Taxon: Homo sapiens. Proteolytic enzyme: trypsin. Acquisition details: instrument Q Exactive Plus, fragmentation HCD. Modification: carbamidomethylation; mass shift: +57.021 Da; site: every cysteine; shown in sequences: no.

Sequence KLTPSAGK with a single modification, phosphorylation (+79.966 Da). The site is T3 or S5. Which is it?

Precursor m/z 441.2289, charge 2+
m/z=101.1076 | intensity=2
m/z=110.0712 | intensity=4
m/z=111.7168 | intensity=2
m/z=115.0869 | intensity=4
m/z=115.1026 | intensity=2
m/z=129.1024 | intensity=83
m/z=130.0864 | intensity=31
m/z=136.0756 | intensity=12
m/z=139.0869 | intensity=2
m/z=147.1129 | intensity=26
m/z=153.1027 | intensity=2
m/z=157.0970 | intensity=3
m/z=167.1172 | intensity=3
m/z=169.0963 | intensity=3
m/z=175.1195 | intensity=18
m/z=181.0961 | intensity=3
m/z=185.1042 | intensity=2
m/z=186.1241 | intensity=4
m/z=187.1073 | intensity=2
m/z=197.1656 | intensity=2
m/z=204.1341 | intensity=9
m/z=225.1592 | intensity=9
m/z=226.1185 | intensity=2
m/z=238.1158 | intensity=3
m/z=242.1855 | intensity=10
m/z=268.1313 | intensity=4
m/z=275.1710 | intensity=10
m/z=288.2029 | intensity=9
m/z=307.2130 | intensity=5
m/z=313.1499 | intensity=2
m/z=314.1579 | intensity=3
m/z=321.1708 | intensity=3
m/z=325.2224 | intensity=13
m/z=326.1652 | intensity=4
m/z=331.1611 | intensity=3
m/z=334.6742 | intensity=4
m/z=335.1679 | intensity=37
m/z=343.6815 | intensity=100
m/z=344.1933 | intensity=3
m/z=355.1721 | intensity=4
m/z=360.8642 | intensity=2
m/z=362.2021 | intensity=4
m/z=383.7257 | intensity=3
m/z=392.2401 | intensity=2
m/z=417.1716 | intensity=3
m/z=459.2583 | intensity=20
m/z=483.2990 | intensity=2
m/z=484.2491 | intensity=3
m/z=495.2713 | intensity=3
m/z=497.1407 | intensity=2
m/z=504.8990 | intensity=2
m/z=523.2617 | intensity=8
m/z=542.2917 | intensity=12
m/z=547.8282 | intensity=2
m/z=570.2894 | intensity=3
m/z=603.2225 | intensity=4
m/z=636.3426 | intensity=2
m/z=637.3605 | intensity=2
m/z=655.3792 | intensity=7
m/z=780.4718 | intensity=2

KLT(+79.97)PSAGK, modified at T3. Evidence: y4 at 362.2021 and y5 at 459.2583. Fits T3. Does not fit S5.

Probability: 99%
Fragment assignments: 101.1076 = a1; 129.1024 = y1-H2O; 130.0864 = y1-NH3; 147.1129 = y1; 186.1241 = y2-H2O; 187.1073 = y2-NH3; 204.1341 = y2; 225.1592 = b2-NH3; 242.1855 = b2; 275.1710 = y3; 313.1499 = int(PSAG); 325.2224 = b3-H3PO4; 344.1933 = y4-H2O; 362.2021 = y4; 392.2401 = p-H3PO4++; 459.2583 = y5; 542.2917 = y6-H3PO4; 637.3605 = b7-H3PO4; 655.3792 = y7-H3PO4